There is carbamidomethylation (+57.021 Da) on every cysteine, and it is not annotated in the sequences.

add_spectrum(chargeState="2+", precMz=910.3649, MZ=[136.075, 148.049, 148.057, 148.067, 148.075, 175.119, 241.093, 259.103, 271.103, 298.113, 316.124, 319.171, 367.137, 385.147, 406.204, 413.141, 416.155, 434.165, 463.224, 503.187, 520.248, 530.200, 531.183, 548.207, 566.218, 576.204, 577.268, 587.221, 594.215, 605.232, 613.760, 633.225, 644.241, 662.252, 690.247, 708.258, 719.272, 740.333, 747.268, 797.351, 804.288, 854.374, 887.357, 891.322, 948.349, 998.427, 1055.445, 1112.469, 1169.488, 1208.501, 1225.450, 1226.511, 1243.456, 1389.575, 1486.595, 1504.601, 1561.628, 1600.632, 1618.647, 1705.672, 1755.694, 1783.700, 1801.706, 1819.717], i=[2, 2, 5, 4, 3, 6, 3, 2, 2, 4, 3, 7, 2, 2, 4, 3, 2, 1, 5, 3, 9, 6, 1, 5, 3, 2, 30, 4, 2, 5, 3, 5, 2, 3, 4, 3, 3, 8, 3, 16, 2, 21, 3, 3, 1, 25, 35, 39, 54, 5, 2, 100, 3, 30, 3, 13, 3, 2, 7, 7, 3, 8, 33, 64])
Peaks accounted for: 175.119 -> y1, 319.171 -> y3, 406.204 -> y4, 463.224 -> y5, 520.248 -> y6, 577.268 -> y7, 740.333 -> y8, 797.351 -> y9, 854.374 -> y10, 998.427 -> y12, 1055.445 -> y13, 1112.469 -> y14, 1169.488 -> y15, 1226.511 -> y16, 613.760 -> y16^2, 1389.575 -> y17, 1504.601 -> y18, 1561.628 -> y19, 1618.647 -> y20, 1705.672 -> y21, 259.103 -> b4, 316.124 -> b5, 594.215 -> b7, 708.258 -> b9, 1243.456 -> b16, 1208.501 -> y16-H2O, 1486.595 -> y18-H2O, 1600.632 -> y20-H2O, 241.093 -> b4-H2O, 298.113 -> b5-H2O, 413.141 -> b6-H2O, 576.204 -> b7-H2O, 633.225 -> b8-H2O, 690.247 -> b9-H2O, 747.268 -> b10-H2O, 804.288 -> b11-H2O, 891.322 -> b12-H2O, 948.349 -> b13-H2O, 1225.450 -> b16-H2O, 566.218 -> a7, 1819.717 -> precursor, 136.075 -> immonium Y
Best hit: GGSGGS(fo)YGGGGSGGGYGGGSGSR
P(correct): 90%
Could also be: none in contention
Calculated monoisotopic mass: 1818.7153 Da
Precursor mass error: -0.1 ppm
Share of listed intensity explained: 84%
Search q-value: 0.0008
Protein match: Keratin, type I cytoskeletal 9 (KRT9, P35527)
Protein positions: 491-513
Measured neutral mass: 1818.715 Da
Stretches of unproven order: S12-G13, G21-S22

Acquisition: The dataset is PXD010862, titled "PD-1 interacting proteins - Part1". The material is from Mus musculus. The study identifies proteins interacting with the coinhibitory receptor PD-1 in primary mouse CD4+ effector T cells by affinity purification of endogenously Twin-Strep-tagged PD-1 followed by mass spectrometry. Cells from PD-1-OST knock-in mice and from wild-type control mice were left unstimulated or treated with pervanadate for 2, 5 or 15 min, in three independent biological replicates. Recorded for this sample: material: CD4+ effector T cells; extract: Strep-Tactin affinity purification of PD-1 complexes. The peptides result from digestion with trypsin. The spectra were recorded on Orbitrap Fusion Lumos. The peak lists were processed by MaxQuant, which moves fragments of known charge to their 1+ m/z.